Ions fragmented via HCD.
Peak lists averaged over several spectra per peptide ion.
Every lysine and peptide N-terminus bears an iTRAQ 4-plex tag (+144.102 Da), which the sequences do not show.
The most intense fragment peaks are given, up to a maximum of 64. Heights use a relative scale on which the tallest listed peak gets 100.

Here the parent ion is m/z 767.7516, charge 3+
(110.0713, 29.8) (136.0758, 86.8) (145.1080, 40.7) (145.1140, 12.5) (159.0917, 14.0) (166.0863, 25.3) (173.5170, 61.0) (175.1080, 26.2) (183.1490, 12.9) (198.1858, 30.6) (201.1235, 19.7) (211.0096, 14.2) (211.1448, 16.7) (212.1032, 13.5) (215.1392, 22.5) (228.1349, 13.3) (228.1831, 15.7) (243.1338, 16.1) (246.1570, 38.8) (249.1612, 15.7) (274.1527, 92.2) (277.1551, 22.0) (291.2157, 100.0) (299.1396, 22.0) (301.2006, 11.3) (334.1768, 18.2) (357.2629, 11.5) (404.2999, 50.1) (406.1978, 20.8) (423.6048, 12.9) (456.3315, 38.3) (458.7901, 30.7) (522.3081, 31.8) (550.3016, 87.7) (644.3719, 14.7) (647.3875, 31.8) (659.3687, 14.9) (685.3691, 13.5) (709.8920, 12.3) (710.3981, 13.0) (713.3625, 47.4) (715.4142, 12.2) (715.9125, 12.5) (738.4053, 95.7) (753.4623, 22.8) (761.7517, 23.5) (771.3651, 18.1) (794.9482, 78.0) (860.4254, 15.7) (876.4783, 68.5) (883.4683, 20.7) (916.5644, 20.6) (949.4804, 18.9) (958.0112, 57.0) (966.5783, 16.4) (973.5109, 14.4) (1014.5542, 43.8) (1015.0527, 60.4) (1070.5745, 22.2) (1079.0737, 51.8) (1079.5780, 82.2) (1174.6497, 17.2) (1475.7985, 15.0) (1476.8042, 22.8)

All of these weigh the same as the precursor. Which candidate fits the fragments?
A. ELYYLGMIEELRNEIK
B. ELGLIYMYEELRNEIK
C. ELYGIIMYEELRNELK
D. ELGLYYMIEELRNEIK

ELYYLGMIEELRNEIK, choice A. Ion types: b and y; matched: 19 for A, 10 for B, 12 for C and 13 for D.

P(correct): 0.99
Annotated peaks: 291.2157 [y1], 738.4053 [y11 2+], 274.1527 [b1], 550.3016 [b3], 136.0758 [Imm-Y], 794.9482 [y12 2+], 876.4783 [y13 2+], 1015.0527 [y15 2+ 13C], 958.0112 [y14 2+], 404.2999 [y2], 713.3625 [b4], 1014.5542 [y15 2+], 145.1080 [cleaved tag], 246.1570 [a1], 647.3875 [y4], 522.3081 [a3], 458.7901 [y6 2+], 761.7517 [precursor-H2O 3+], 1476.8042 [y11 13C], 215.1392 [internal IE-CO], 277.1551 [internal LY], 883.4683 [b6], 916.5644 [y6], 949.4804 [b14 2+], 334.1768 [internal YLG], 1174.6497 [y8], 243.1338 [internal IE], 249.1612 [internal LY-CO], 1475.7985 [y11], 644.3719 [y9 2+], 685.3691 [a4], 710.3981 [y10 2+ 13C], 709.8920 [y10 2+]